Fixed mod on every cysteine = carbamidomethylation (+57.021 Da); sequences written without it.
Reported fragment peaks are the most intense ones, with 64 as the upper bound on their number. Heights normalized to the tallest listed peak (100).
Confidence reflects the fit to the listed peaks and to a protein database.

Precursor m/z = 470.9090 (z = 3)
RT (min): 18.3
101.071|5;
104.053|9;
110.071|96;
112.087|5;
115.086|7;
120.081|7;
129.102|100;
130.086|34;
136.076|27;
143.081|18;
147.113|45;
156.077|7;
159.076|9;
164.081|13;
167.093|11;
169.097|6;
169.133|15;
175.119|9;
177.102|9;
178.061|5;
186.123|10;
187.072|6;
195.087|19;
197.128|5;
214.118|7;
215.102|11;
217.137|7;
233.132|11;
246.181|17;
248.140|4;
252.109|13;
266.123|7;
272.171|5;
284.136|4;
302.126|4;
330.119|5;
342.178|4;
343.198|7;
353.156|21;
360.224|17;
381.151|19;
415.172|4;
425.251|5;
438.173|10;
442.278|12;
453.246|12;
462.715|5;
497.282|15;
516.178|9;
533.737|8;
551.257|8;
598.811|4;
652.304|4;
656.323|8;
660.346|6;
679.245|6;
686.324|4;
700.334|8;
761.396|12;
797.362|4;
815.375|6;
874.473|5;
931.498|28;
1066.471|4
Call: VN[Deamidated]AGHGLTYHNVK (confident)
Modifications: deamidation on N2
Elemental formula: C62H95N19O19
Theoretical neutral mass: 1409.7052 Da
Matched intensity: 65%
From protein: Pyridoxine 5'-phosphate synthase (pdxJ, P0A795)
Protein's organism: Escherichia coli
Precursor neutral mass: 1409.705 Da
Order not fixed by the main ion series: A3-H5
Marked peaks: {"H immonium": 110.071, "y1-H2O": 129.102, "y1-NH3": 130.086, "Y immonium": 136.076, "y1": 147.113, "N[Deamidated]A-CO internal": 159.076, "GH-CO internal": 167.093, "NV-CO internal": 186.123, "N[Deamidated]A internal": 187.072, "GH internal": 195.087, "NV internal": 214.118, "b2": 215.102, "y2": 246.181, "HN internal": 252.109, "AGH internal": 266.123, "y3-NH3": 343.198, "y3": 360.224, "N[Deamidated]AGH internal": 381.151, "YHN internal": 415.172, "y4": 497.282, "y11^2": 598.811, "y12^2": 656.323, "y5": 660.346, "y6": 761.396, "y7": 874.473, "y8": 931.498}

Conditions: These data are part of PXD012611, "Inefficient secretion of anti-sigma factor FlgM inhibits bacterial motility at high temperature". Species: Escherichia coli. Conditions of this sample: run type: fraction series; material: cells; pool: peptides of all growth temperatures (37°C and 42°C); extract: high pH reversed-phase peptide fraction. Digestion enzyme: trypsin. These spectra were measured on Q Exactive.